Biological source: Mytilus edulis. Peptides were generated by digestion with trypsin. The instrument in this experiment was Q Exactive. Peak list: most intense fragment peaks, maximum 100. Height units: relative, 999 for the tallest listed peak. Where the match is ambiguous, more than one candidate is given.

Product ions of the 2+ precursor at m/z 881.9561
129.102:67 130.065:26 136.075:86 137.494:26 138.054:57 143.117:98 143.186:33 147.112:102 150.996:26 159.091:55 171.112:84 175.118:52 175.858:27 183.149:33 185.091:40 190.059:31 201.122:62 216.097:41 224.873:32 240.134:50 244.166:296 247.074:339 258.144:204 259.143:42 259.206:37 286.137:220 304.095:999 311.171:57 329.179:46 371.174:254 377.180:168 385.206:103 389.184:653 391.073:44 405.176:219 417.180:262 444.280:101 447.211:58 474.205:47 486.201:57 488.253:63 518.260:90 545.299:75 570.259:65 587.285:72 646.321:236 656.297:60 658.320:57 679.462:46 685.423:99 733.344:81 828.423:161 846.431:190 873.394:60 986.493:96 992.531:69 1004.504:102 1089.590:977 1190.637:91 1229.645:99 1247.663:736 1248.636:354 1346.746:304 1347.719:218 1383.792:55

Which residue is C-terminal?
K, lysine.

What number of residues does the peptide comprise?
Peptide length = 17 residues.

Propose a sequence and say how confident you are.
- MDGIVGTPSGYIQSLPK (very high, 99%)

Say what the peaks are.
y1: 147.112
y2: 244.166
y4: 444.280
y6: 685.423
y9: 992.531
y10: 1089.590
y10^2: 545.299
y11: 1190.637
y12: 1247.663
b2: 247.074
b3: 304.095
b4: 417.180
y1-H2O: 129.102
y12-H2O: 1229.645
a4: 389.184
int GI-CO: 143.117
int GI: 171.112
int PS: 185.091
int SL: 201.122
int QS: 216.097
int VGT-H2O: 240.134
int VGT: 258.144
int DGI: 286.137
int IQS-H2O: 311.171
int IQS: 329.179
int DGIV: 385.206
int PSGY: 405.176
int PSGYI: 518.260
int PSGYIQ: 646.321
imm Y: 136.075

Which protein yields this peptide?
NAP1L1 (MEDL_5331, A0A8S3Q040), residues 57 to 73.